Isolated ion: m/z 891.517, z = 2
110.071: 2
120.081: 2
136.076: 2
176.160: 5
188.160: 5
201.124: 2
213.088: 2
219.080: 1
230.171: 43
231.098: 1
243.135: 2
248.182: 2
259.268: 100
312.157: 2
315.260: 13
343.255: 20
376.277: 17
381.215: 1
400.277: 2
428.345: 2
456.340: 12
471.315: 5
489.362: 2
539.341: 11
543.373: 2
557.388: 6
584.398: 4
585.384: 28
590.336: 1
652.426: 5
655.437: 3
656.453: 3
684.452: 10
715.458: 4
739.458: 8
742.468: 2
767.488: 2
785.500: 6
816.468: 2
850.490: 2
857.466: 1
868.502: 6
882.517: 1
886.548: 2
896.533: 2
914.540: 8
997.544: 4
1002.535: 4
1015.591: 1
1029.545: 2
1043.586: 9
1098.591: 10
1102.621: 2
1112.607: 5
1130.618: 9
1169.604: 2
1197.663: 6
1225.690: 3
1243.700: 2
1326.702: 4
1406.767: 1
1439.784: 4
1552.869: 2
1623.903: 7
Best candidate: [+229.1629]-LLEVTEESLYK[+229.1629] (prob. 99%)
Mods: a TMT 6/10/11-plex tag on the N-terminus and a TMT 6/10/11-plex tag on K11 | Elemental formula: C76[13C]8H138N14[15N]2O25 | Monoisotopic mass: 1781.0228 Da | Protein: Methionine aminopeptidase 1 (map, P19994) | Position in protein: 122-132 | Protein's organism: Bacillus subtilis | Residues the ladder does not order: none
Identified fragments: Imm-Y = 136.076, VT internal = 201.124, TE-H2O internal = 213.088, tag ion = 230.171, TE internal = 231.098, LE internal = 243.135, a(1) = 315.260, b(1) = 343.255, y(1) = 376.277, a(2) = 428.345, b(2) = 456.340, y(2) = 539.341, a(3) = 557.388, b(3) = 585.384, y(3) = 652.426, a(4) = 656.453, b(4) = 684.452, y(4) = 739.458, b(5)-H2O = 767.488, b(5) = 785.500, y(5)-H2O = 850.490, y(5) = 868.502, precursor-H2O²⁺ = 882.517, a(6) = 886.548, b(6)-H2O = 896.533, b(6) = 914.540, y(6) = 997.544, a(7) = 1015.591, b(7) = 1043.586, y(7) = 1098.591, a(8) = 1102.621, b(8)-H2O = 1112.607, b(8) = 1130.618, y(8) = 1197.663, b(9)-H2O = 1225.690, b(9) = 1243.700, y(9) = 1326.702, b(10) = 1406.767, y(10) = 1439.784

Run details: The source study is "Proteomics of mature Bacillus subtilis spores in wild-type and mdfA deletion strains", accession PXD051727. The sample material stems from Bacillus subtilis PY79. Sample conditions: strain: PY79; material: mature spores; extract: high pH reversed-phase peptide fraction; fraction: 3. The proteins underwent trypsin digestion. Instrument for these spectra: Orbitrap Fusion.